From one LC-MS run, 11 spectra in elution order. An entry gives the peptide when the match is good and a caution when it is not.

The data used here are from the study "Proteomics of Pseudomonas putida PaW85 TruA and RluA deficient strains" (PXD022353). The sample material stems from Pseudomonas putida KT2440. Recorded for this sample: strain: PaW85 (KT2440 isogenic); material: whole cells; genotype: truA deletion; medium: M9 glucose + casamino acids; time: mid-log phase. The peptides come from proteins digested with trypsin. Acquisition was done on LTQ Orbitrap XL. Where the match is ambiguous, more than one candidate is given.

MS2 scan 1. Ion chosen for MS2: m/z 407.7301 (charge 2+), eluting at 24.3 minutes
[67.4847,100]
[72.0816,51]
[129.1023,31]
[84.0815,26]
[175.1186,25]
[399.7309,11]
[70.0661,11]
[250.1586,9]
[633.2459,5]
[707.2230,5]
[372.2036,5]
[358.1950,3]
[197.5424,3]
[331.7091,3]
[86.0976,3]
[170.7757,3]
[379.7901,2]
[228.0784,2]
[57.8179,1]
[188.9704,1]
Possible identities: unidentified

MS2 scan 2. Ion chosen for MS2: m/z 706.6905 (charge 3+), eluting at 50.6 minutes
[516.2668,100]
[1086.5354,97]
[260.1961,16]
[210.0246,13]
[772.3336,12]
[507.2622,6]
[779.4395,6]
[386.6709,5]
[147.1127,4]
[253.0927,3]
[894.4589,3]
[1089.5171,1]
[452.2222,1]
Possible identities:
1. VMLC[Carbamidomethyl]GNPQMIDDTRQVLK, probability 60%
2. something unlisted, probability 40%
Annotation:
260.1961 y(2)
772.3336 b(7)
147.1127 y(1)

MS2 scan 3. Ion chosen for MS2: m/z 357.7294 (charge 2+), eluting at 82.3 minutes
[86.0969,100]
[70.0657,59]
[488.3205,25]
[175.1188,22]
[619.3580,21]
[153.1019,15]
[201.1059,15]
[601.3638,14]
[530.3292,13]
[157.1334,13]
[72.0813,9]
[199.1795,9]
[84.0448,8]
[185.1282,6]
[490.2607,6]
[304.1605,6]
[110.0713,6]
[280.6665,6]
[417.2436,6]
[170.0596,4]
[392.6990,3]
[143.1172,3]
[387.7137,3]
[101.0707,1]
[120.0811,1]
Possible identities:
1. LAIAQAK, probability 50%
2. something unlisted, probability 50%
Annotation:
86.0969 imm. L/I
601.3638 y(6)
530.3292 y(5)
157.1334 a(2)
84.0448 imm. Q-NH3
185.1282 b(2)
417.2436 y(4)
101.0707 imm. Q

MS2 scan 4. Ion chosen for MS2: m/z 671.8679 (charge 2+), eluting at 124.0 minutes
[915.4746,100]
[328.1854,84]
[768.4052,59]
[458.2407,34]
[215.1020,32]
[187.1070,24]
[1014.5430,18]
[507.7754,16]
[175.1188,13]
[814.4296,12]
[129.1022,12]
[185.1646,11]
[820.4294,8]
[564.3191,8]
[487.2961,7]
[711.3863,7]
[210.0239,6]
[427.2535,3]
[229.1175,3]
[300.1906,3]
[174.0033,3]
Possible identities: no peptide assigned

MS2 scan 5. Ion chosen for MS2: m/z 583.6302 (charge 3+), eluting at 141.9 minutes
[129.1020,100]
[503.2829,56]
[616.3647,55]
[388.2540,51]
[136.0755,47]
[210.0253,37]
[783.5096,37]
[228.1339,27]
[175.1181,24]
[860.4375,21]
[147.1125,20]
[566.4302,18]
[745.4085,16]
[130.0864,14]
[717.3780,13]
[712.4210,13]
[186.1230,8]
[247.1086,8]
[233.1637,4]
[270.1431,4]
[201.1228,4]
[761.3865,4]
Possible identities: no reliable match

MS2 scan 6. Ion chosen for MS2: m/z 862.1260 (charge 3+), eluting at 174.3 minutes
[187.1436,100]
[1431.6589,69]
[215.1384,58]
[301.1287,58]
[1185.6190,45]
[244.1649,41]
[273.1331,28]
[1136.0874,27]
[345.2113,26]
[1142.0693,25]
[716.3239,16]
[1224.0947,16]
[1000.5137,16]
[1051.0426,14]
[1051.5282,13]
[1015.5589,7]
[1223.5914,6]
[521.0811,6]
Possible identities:
1. TIVGLTPIRESDINSQAMTELAPK, probability 60%
2. something unlisted, probability 40%
Annotation:
187.1436 a(2)
215.1384 b(2)
1185.6190 y(22)(2+)
244.1649 y(2)
1136.0874 y(21)(2+)
1000.5137 y(18)(2+)
1051.0426 y(19)(2+)

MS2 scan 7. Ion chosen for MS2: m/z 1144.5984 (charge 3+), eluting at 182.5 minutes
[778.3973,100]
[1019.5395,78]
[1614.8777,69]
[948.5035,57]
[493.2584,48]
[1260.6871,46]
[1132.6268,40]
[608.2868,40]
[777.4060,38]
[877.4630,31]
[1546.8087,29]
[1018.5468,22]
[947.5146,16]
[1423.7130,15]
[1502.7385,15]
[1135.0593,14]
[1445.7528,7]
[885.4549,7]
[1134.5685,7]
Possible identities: no reliable match

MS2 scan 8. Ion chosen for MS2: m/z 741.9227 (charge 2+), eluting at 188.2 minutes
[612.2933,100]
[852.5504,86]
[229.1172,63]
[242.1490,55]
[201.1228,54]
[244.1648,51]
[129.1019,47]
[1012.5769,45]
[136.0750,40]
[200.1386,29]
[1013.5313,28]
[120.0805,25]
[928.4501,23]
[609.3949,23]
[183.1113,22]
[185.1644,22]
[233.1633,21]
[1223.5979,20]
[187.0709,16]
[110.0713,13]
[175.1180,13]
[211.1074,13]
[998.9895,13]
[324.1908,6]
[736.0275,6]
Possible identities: unknown

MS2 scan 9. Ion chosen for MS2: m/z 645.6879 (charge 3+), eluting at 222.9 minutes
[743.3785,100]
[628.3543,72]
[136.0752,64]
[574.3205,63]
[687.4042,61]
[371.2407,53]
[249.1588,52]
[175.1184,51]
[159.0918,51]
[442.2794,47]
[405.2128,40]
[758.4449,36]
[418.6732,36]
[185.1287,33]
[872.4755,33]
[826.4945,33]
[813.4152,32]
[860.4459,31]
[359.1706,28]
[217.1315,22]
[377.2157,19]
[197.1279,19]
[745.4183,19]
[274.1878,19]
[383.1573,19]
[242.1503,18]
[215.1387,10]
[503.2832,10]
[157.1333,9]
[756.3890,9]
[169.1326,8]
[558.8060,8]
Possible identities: not identified

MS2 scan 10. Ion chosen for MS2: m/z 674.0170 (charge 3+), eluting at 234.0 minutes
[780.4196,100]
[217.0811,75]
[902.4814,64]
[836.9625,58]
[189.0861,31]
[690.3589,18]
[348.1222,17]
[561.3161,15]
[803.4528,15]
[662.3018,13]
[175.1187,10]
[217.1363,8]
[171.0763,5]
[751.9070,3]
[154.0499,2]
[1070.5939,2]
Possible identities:
1. SEMLGERFPGLLEC[Carbamidomethyl]ILR, probability 90%
2. SEMLDARFPGLLEC[Carbamidomethyl]ILR, probability 10%
Mods: carbamidomethylation on C14
Formula: C88H146N24O26S2
Protein match: Transcriptional regulator, ArsR family (PP_1253, Q88NF8)
Annotation for the first candidate:
780.4196 y(13)(2+)
217.0811 b(2)
902.4814 y(15)(2+)
836.9625 y(14)(2+)
189.0861 a(2)
690.3589 y(5)
348.1222 b(3)
561.3161 y(4)
175.1187 y(1)
751.9070 y(12)(2+)
1070.5939 y(9)

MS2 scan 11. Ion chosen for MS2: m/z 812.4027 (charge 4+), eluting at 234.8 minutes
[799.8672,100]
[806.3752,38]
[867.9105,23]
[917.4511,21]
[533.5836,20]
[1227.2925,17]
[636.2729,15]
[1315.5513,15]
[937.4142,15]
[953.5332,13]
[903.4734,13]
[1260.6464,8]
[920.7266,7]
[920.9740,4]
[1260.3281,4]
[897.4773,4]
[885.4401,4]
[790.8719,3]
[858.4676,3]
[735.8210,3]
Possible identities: no peptide assigned